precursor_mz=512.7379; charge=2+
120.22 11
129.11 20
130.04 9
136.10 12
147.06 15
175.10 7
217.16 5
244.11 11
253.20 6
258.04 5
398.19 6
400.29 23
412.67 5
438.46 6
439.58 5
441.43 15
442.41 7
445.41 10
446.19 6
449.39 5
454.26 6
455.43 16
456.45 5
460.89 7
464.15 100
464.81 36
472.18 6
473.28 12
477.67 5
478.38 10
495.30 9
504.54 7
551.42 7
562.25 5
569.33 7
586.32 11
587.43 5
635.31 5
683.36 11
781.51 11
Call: SRPEGRS[Phospho]R (confidence 0.75); or S[Phospho]RPEGRSR (confidence 0.25)
The site of the modification is ambiguous.
Labelled peaks, taking the likeliest candidate:
* 464.15 = precursor-98(2+)
* 400.29 = y3-98
* 244.11 = b2 or y2-98
* 781.51 = y6
* 586.32 = y5-98
* 683.36 = b6 or y6-98
* 175.10 = y1
* 587.43 = y5-98 M+1

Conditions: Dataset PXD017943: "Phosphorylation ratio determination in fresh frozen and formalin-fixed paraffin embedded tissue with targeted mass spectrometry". Organism: Homo sapiens. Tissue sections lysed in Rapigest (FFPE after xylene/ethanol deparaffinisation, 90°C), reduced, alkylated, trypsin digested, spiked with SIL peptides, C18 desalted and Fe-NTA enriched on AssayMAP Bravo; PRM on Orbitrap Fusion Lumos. Experimental condition: material: fresh frozen brain tissue; clinical group: normal brain. The instrument used was Orbitrap Fusion Lumos. Fragment tolerance: 0.5 m/z.